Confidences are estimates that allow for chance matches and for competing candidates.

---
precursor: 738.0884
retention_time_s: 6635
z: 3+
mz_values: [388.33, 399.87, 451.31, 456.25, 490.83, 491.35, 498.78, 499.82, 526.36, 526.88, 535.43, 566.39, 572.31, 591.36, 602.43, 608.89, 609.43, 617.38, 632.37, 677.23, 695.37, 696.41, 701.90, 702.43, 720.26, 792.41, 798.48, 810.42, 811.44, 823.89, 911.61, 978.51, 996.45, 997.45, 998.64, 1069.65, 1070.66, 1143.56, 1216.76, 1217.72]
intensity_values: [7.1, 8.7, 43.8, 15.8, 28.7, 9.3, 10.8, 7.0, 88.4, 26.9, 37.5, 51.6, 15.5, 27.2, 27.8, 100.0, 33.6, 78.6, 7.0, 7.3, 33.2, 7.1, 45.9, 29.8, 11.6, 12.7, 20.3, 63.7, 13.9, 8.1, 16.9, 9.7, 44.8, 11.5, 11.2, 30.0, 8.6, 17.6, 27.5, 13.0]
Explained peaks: y1+ +K[+304.2071] = 451.31 | y2+ +D = 566.39 | y3+ +E = 695.37 | y4+ +D = 810.42 | y5+ +W = 996.45 | y5++ = 498.78 | y6+ +F = 1143.56 | y6++ = 572.31 | b3+ +[+304.2071]-LLA = 602.43 | b5+ +PV = 798.48 | b5++ = 399.87 | b6+ +L = 911.61 | b8+ +SA = 1069.65 | b8++ = 535.43 | b9+ +F = 1216.76 | b9++ = 608.89 | b10++ +W = 701.90 | b12++ +DE = 823.89 | y3-H2O+ = 677.23 | y4-H2O+ = 792.41 | y5-H2O+ = 978.51 | b7-H2O++ = 490.83 | b8-H2O++ = 526.36 | y3+ 13C = 696.41 | y4+ 13C = 811.44 | y5+ 13C = 997.45 | b8+ 13C = 1070.66 | b9+ 13C = 1217.72
Potential peptides:
  [+304.2071]-LLAPVLSAFWDEDK[+304.2071] (prob. 0.99)
Chemical formula: C92[13C]14H164N18[15N]4O28; Calculated mass: 2211.2437 Da; Precursor error: -0.1 ppm; Share of listed intensity explained: 75%; Bonds covered: 9 of 13; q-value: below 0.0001; Observed mass: 2211.243 Da; Stretches of unproven order: L1-A3, P4-V5, S7-A8

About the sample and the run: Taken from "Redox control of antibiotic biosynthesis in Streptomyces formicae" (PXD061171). Sample species: Streptomyces formicae. Recorded for this sample: material: whole-cell biomass; medium: SFM agar; time: 5 days growth. Protein cleavage by trypsin. Measured on Orbitrap Eclipse (CID). MS2 resolution: low (0.5 m/z tolerance).